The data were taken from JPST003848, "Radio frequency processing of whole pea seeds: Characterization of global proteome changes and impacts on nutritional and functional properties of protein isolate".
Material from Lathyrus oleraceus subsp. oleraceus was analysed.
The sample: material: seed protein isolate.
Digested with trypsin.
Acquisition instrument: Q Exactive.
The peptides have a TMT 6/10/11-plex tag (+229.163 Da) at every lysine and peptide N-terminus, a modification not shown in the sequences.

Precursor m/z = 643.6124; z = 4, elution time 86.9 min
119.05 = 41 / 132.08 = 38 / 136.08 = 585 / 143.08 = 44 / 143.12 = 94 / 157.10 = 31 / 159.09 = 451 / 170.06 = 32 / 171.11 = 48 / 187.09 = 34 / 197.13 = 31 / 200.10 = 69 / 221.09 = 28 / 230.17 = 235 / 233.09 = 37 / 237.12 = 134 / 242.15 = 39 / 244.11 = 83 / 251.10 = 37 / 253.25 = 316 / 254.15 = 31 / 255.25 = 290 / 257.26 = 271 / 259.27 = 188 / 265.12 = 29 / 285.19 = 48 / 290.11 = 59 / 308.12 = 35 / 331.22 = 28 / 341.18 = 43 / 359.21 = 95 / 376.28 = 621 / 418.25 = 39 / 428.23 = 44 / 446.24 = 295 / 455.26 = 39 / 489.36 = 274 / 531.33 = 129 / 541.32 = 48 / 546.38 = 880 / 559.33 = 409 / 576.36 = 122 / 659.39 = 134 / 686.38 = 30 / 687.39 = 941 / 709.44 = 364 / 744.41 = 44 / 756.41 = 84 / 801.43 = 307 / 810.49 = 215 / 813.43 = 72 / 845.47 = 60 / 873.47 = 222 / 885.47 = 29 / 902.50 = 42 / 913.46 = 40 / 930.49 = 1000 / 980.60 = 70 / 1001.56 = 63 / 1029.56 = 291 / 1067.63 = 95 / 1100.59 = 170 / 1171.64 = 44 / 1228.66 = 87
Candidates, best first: {"ESLQWGVAAGLYSGLTYGLK": "near certain, 99%"}
Modified residues: only the fixed ones
Formula: C114[13C]8H189N25[15N]2O33
Error: +2.1 ppm
Explained intensity: 81%
Cleavages seen: 17 of 19
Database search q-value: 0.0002
Observed mass: 2570.420 Da
Fragment annotation: 376.28 y1, 489.36 y2, 546.38 y3, 709.44 y4, 810.49 y5, 980.60 y7, 1067.63 y8, 359.21 b1, 446.24 b2, 559.33 b3, 687.39 b4, 873.47 b5, 930.49 b6, 1029.56 b7, 1100.59 b8, 1171.64 b9, 1228.66 b10, 428.23 b2-H2O, 541.32 b3-H2O, 913.46 b6-NH3, 331.22 a1, 418.25 a2, 531.33 a3, 659.39 a4, 845.47 a5, 902.50 a6, 1001.56 a7, 143.08 int. AA, 143.12 int. VA-CO, 157.10 int. GV, 171.11 int. VA, 200.10 int. AAG, 221.09 int. YG, 233.09 int. YS-H2O, 237.12 int. TY-CO, 242.15 int. LQ, 244.11 int. WG, 251.10 int. YS, 265.12 int. TY, 290.11 int. YSG-H2O, 308.12 int. YSG, 136.08 imm(Y), 159.09 imm(W), 230.17 whole tag